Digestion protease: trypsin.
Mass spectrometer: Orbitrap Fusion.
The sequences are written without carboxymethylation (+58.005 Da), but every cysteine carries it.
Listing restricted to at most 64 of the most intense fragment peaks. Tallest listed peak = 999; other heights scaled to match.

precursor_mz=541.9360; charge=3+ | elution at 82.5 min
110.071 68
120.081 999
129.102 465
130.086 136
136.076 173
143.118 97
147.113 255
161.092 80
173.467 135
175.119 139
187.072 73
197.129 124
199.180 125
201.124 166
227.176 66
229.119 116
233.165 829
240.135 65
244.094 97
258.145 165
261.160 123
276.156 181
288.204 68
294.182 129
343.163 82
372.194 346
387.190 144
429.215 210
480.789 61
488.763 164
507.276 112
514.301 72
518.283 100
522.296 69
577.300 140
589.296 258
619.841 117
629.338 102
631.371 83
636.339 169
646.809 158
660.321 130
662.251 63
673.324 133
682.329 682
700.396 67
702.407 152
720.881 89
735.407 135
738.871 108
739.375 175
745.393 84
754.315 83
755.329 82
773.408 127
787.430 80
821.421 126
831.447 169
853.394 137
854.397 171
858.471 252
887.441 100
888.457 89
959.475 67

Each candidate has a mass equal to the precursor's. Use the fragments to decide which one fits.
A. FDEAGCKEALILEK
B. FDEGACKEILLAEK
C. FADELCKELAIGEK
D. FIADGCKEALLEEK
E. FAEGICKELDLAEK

D
For the b and y ions, the match counts are 3 for A, 3 for B, 3 for C, 11 for D and 3 for E.

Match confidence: firm, 99%
Fragment matches:
- y1 +K, 147.113
- y2 +E, 276.156
- y4 +LE, 518.283
- y5 +L, 631.371
- y6 +A, 702.407
- y7 +E, 831.447
- y10++ +GCK, 589.296
- y11++ +D, 646.809
- y12++ +A, 682.329
- y13++ +I, 738.871
- b2 +FI, 261.160
- y1-H2O, 129.102
- y1-NH3, 130.086
- y2-H2O, 258.145
- y3-H2O, 387.190
- y12-H2O++, 673.324
- b4-H2O, 429.215
- a2, 233.165
- int(AD), 187.072
- int(LL-CO), 199.180
- int(LL), 227.176
- int(ADG), 244.094
- immonium F, 120.081
- y13++ M+1, 739.375
Likely interfering peptide: TSVKEDLNVNEVFK, 3+, precursor 541.29. Ions: y2 294.182, y4 522.296, y5 636.339, b6 660.321, y6 735.407, b7 773.408